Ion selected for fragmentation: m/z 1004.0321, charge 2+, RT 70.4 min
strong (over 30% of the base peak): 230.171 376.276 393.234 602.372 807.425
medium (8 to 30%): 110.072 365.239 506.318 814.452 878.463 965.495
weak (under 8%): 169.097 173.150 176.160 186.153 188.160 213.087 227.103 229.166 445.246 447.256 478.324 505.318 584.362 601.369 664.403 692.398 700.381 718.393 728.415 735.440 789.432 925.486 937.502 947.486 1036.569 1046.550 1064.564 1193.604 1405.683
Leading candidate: [TMT6plex]-YLWDASVEPDPEK[TMT6plex] [firm]
Precursor mass error: +4.7 ppm
Backbone bonds with an ion: 11 of 12
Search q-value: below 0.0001
Source protein: NADH dehydrogenase [ubiquinone] 1 beta subcomplex subunit 7 (Ndufb7, Q9CR61)
Protein's organism: Mus musculus
Measured neutral mass: 2006.050 Da
Residues whose order the peaks leave open: P9-D10
Assignments:
ion	m/z
int. PD	213.087
int. EP	227.103
whole tag	230.171
a1	365.239
y1	376.276
b1	393.234
a2	478.324
y2	505.318
b2	506.318
y3-18	584.362
y3	602.372
a3	664.403
b3	692.398
b4	807.425
y5	814.452
b5	878.463
y6-18	925.486
a6	937.502
b6-18	947.486
b6	965.495
a7	1036.569
b7-18	1046.550
b7	1064.564
b8	1193.604
b10	1405.683

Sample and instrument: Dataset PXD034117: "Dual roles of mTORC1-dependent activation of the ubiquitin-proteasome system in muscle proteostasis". The sample is from Mus musculus. Sample details: material: skeletal muscle. The protein sample was treated with trypsin for digestion. Instrument used: Q Exactive HF.